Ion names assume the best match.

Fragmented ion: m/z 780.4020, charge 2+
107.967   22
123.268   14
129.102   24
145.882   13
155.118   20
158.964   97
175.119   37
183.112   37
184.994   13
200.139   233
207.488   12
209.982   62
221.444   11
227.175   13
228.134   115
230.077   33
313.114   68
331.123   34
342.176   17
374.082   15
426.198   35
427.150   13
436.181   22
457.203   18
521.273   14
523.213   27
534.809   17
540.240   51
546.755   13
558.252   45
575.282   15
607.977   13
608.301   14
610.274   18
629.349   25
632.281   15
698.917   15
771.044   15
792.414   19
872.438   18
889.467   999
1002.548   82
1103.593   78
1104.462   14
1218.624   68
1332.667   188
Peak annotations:
mz,ion
175.119,y1
629.349,y5
792.414,y6
889.467,y7
1002.548,y8
1103.593,y9
1218.624,y10
1332.667,y11
228.134,b2
342.176,b3
457.203,b4
558.252,b5
872.438,y7-NH3
540.240,b5-H2O
200.139,a2
230.077,int. ND
313.114,int. NDT-H2O
331.123,int. NDT
Shortlist:
- NINDTIPYGFHIR [99%]
Cleavages seen: 8 of 12 | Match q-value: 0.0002 | Protein match: Putative cytochrome b/b6 (petB, A0A060HMP2) | Residues: 80-92 | Observed mass: 1558.789 Da | Order not shown by the fragments: N1-I2, G9-I12

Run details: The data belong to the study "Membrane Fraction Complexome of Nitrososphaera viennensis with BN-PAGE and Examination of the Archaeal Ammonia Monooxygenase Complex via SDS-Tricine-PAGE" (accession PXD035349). Sample organism: Nitrososphaera viennensis EN76. The sample: strain: EN76; material: membrane fraction; medium: freshwater medium with ammonium chloride and pyruvate; setting: continuous bioreactor culture; extract: n-dodecyl-beta-D-maltoside solubilised membrane proteins, gel bands. Cleavage enzyme: trypsin. Instrument used: Q Exactive HF. Fragment peaks have been charge-reduced to 1+ wherever their charge could be determined.